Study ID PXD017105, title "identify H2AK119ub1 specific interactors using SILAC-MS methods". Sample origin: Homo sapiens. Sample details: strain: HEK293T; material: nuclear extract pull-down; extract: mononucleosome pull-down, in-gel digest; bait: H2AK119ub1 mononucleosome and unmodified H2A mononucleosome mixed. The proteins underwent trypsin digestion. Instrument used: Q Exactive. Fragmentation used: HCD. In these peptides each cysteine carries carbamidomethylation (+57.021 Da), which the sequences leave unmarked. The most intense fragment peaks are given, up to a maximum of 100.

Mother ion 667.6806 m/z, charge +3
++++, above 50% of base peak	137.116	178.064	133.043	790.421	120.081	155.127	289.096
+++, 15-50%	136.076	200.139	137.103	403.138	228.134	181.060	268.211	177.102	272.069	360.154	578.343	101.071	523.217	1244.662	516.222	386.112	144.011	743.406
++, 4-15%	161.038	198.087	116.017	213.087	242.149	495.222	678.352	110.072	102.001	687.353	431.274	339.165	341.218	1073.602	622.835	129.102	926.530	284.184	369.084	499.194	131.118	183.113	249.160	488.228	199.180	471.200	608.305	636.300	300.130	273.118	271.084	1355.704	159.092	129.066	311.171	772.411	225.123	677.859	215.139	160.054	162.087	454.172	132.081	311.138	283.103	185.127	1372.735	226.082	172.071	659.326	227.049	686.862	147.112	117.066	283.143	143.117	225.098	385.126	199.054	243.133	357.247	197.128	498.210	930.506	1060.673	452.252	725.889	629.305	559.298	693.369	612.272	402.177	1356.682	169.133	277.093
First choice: CQNILQGNFK(+8.01)PDFYLK(+8.01) (0.99)
PTMs: a heavy SILAC label on K10 and a heavy SILAC label on K16
Calculated monoisotopic mass: 2000.0161 Da
Bond coverage: 13 of 15
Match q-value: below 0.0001
Species: Homo sapiens
Residues the ladder does not order: C1-Q2, G7-N8
Matched peaks: 137.12 (y1-18), 133.04 (a1), 790.42 (y6), 120.08 (immonium F), 155.13 (y1), 289.10 (b2), 136.08 (immonium Y), 200.14 (int NI-28), 403.14 (b3), 228.13 (int NI), 268.21 (y2), 272.07 (b2-17), 360.15 (int PDF), 578.34 (y4), 101.07 (immonium Q), 523.22 (int PDFY), 1244.66 (y10), 516.22 (b4), 386.11 (b3-17), 743.41 (y12^2), 213.09 (int PD), 242.15 (int LQ), 678.35 (y11-17^2), 431.27 (y3), 341.22 (int NIL), 1073.60 (y8), 622.84 (y10^2), 926.53 (y7), 284.18 (int FK(+8.01)), 499.19 (b4-17), 488.23 (a4), 636.30 (int PDFYL), 300.13 (int QGN), 271.08 (b2-18), 1355.70 (y11-17), 772.41 (y6-18), 677.86 (y11-18^2), 311.14 (int FY), 172.07 (int GN), 686.86 (y11^2), 283.14 (int FY-28), 385.13 (b3-18), 498.21 (b4-18), 629.31 (b5), 693.37 (y5)